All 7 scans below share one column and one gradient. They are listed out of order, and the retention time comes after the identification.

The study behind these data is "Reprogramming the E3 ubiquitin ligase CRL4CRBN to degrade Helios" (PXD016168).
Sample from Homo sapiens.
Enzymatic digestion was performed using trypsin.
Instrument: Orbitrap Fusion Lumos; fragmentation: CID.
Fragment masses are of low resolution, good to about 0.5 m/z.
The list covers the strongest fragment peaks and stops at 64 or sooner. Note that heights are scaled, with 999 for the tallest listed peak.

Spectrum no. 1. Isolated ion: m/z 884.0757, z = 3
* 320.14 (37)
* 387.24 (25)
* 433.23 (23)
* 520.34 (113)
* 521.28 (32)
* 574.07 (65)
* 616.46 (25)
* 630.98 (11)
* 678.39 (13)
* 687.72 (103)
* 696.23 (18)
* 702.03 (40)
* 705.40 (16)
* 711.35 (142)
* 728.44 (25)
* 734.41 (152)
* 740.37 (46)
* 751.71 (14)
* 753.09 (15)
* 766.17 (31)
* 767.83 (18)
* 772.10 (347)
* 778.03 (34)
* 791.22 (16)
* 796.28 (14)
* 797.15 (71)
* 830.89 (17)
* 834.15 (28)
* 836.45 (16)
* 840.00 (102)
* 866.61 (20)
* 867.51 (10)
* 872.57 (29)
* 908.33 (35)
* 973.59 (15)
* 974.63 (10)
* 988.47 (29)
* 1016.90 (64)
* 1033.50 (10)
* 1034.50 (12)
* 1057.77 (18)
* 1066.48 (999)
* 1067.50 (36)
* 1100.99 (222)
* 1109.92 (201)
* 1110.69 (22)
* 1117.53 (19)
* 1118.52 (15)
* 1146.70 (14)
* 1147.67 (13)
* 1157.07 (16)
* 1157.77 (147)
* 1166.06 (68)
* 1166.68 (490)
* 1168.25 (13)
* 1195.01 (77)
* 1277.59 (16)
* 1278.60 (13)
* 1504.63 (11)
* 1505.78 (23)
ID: (tmt)-MAAISESNINLC(cam)GSHC(cam)GVSIGED
Estimated probability: 0.99
Interpreted peaks:
320.14: y3
433.23: y4
520.34: y5
521.28: y5 isotope
616.46: b4
687.72: b11++
866.61: y16++
908.33: b15++
1066.48: b18++
1109.92: y21++ or b19++
1166.06: b20++
1504.63: y14
Eluted at 129.9 min

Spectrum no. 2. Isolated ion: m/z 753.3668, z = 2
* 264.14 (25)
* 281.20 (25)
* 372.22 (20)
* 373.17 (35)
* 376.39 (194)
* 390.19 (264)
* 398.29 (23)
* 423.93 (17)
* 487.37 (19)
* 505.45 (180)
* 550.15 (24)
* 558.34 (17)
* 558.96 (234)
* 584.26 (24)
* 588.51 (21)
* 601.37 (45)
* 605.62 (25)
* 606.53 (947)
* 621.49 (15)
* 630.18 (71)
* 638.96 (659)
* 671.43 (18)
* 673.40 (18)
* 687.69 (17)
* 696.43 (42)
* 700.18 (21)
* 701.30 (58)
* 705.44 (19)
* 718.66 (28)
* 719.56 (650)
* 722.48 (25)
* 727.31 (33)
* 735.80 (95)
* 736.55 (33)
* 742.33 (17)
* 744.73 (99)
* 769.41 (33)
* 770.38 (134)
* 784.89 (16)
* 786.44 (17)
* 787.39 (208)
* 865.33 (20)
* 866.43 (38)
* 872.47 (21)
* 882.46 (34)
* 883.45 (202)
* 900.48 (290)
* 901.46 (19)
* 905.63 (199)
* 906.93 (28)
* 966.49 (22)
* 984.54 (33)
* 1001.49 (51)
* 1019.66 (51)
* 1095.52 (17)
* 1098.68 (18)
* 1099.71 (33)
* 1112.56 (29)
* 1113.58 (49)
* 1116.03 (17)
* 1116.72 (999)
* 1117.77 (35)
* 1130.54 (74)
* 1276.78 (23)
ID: NDC(cam)PNWITEK(tmt)
Estimated probability: 0.99
Interpreted peaks:
372.22: b3-H2O
373.17: b3-NH3
376.39: y1
390.19: b3
505.45: y2
558.96: y7++
584.26: b5-NH3
588.51: y3-H2O
601.37: b5
606.53: y3
638.96: y8++
696.43: y9++
719.56: y4
744.73: prec-H2O++
769.41: b6-H2O
770.38: b6-NH3
787.39: b6
872.47: a7
882.46: b7-H2O
883.45: b7-NH3
900.48: b7
901.46: b7 isotope
905.63: y5
984.54: b8-NH3
1001.49: b8
1019.66: y6
1098.68: y7-H2O
1099.71: y7-NH3
1112.56: b9-H2O
1113.58: b9-NH3
1116.72: y7
1117.77: y7 isotope
1130.54: b9
1276.78: y8
Eluted at 64.2 min

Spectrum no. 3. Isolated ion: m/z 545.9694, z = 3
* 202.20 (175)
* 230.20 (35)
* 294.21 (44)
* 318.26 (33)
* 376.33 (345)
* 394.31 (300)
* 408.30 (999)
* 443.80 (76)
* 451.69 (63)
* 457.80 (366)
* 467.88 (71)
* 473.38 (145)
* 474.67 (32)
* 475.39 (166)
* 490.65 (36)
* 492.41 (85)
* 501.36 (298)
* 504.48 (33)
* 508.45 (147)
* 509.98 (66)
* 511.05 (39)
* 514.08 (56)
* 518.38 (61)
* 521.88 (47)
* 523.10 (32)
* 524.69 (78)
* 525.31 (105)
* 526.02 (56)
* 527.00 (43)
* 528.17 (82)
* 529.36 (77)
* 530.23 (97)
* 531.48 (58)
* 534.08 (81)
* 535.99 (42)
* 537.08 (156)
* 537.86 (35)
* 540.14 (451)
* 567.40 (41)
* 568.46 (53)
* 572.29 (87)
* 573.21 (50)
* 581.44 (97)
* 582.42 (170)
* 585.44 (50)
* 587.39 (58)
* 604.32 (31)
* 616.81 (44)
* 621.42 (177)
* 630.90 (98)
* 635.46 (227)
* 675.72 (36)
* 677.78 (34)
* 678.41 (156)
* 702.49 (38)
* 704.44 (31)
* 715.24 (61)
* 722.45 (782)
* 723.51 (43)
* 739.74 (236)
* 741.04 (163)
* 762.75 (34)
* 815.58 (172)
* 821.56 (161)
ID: (tmt)-VYEGHVSC(cam)VK(tmt)
Estimated probability: 0.99
Interpreted peaks:
376.33: y1
408.30: b5++
457.80: b6++
475.39: y2
492.41: b2 or b7-H2O++
501.36: b7++
508.45: y7++
540.14: prec-H2O+++
572.29: b8-H2O++
581.44: b8++
621.42: b3
630.90: b9++
635.46: y3
678.41: b4
704.44: y4-H2O
722.45: y4
723.51: y4 isotope
815.58: b5
821.56: y5
Eluted at 38.0 min

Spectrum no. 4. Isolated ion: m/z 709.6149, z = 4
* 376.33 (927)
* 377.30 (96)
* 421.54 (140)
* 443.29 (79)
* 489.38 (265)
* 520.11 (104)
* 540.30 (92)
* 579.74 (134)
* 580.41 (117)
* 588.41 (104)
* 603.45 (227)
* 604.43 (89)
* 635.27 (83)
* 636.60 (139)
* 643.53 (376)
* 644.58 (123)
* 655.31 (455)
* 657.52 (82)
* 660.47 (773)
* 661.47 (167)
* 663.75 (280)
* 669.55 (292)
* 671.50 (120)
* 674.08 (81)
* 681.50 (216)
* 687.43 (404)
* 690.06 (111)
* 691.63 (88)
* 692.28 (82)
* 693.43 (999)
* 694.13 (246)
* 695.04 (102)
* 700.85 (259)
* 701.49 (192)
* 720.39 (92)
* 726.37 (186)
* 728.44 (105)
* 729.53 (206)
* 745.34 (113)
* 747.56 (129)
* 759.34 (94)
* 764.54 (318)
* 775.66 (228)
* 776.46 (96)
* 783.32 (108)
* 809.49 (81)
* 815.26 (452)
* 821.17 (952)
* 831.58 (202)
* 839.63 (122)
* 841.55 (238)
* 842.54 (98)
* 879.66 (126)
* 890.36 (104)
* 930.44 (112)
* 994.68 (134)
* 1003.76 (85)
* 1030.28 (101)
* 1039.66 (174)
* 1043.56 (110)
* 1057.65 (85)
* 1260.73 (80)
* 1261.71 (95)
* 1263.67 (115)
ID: (tmt)-PMNVGLSETQNGGM(ox)SQEAVGNIK(tmt)
Estimated probability: 0.99
Interpreted peaks:
376.33: y1
377.30: y1 isotope
489.38: y2
603.45: y3
604.43: y3 isotope
660.47: y4
661.47: y4 isotope
671.50: b4
690.06: y11++
700.85: b11++
728.44: b5
729.53: b12++
775.66: y13++
831.58: b14++
839.63: y14++
841.55: b6
842.54: b6 isotope
994.68: b17-H2O++
1003.76: b17++
1057.65: b8
Eluted at 109.0 min

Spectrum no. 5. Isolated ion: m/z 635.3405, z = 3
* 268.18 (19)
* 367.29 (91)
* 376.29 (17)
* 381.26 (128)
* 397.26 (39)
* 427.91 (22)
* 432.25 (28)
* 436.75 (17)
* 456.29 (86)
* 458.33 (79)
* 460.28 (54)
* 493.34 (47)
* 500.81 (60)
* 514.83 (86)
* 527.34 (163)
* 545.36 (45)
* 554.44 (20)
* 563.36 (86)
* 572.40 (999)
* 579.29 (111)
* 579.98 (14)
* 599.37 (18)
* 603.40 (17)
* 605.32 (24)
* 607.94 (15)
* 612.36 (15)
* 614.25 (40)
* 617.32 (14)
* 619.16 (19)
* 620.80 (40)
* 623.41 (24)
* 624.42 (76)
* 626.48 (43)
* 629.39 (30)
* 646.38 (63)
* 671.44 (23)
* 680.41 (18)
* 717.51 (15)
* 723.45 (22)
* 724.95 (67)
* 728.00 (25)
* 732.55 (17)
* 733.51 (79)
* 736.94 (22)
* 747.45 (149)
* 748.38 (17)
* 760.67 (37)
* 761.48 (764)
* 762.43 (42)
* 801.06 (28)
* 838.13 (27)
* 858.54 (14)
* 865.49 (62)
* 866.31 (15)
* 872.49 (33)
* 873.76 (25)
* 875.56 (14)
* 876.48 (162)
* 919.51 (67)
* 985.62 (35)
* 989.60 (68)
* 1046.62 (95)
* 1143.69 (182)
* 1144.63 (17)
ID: (tmt)-PEAPHPGLETTLQER
Estimated probability: 0.99
Interpreted peaks:
381.26: b5++
432.25: y3
456.29: b2
458.33: b7++
514.83: b8++ or y9-H2O++
527.34: b3
545.36: y4
563.36: y10-H2O++
572.40: y10++
579.29: b9++
624.42: b4
646.38: y5
671.44: b11-H2O++
724.95: y13++
728.00: b12-H2O++
733.51: a5
736.94: b12++
747.45: y6
748.38: y6 isotope
761.48: b5
762.43: b5 isotope
801.06: b13++
865.49: b14++
876.48: y7
989.60: y8
1046.62: y9
1143.69: y10
1144.63: y10 isotope
Eluted at 49.9 min

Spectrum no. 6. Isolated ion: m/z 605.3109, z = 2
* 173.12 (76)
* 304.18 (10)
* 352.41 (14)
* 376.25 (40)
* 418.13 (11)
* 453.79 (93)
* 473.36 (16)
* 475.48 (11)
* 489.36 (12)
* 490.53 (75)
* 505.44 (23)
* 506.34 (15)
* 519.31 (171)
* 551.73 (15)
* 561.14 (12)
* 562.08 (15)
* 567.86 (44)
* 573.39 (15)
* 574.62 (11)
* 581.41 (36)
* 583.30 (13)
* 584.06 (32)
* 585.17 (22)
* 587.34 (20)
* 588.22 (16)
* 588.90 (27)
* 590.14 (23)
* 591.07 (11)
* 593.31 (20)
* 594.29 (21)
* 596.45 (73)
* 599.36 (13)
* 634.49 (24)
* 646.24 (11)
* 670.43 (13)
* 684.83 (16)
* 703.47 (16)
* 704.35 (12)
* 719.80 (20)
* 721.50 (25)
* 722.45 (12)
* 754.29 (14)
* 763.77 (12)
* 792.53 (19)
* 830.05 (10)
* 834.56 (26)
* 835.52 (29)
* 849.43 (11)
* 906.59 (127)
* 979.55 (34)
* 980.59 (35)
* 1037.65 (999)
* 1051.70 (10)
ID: (tmt)-LYQSAGGMPG
Estimated probability: 0.99
Interpreted peaks:
173.12: y2
596.45: prec-H2O++
634.49: b3
721.50: b4
722.45: b4 isotope
906.59: b7
1037.65: b8
Eluted at 77.4 min

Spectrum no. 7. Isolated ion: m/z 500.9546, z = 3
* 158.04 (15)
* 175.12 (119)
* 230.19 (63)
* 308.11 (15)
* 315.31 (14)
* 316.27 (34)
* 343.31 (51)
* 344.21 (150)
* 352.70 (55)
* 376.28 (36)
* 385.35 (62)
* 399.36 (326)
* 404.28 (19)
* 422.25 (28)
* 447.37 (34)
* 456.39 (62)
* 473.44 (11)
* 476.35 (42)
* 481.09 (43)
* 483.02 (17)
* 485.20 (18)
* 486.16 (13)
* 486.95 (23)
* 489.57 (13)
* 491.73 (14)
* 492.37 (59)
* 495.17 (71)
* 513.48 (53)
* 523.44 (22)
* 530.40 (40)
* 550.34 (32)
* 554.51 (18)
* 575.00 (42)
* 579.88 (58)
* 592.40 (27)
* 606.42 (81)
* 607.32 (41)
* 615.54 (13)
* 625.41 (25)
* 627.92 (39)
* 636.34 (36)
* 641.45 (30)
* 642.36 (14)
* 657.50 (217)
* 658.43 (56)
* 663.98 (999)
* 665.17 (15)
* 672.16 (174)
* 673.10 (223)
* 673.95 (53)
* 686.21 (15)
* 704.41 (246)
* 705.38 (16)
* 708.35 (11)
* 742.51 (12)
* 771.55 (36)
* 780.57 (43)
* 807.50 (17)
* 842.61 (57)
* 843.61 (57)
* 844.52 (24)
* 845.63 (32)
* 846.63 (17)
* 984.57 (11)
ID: (tmt)-LLGQRPGPYDR
Estimated probability: 0.99
Interpreted peaks:
175.12: y1
343.31: b1
352.70: y6++
399.36: b5++
456.39: b2
476.35: b7++
513.48: b3
523.44: y9++
550.34: y4
579.88: y10++
606.42: b9++
641.45: b4
642.36: b4 isotope
663.98: b10++
704.41: y6
705.38: y6 isotope
780.57: b5-NH3
Eluted at 42.0 min